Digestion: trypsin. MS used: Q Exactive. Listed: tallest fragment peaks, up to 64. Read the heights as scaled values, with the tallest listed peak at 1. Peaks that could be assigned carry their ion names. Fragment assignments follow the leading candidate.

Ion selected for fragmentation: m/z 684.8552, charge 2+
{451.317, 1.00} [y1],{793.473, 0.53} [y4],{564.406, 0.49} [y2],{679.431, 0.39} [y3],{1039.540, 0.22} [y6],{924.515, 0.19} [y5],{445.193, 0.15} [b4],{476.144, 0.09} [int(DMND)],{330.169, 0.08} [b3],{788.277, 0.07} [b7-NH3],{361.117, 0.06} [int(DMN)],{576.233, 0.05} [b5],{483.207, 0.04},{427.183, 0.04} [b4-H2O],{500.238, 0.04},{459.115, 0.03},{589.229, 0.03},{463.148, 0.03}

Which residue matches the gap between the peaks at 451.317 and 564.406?
A residue mass of 113.084, that of leucine or isoleucine (L/I), matches the observed gap of 113.089.

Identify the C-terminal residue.
K = lysine.

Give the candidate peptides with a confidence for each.
SEIDMNDIK[TMTpro] (confidence 0.99)

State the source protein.
Annexin A1 (ANXA1, P04083), residues 304 to 312.

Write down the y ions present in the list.
y1, y2, y3, y4, y5 and y6.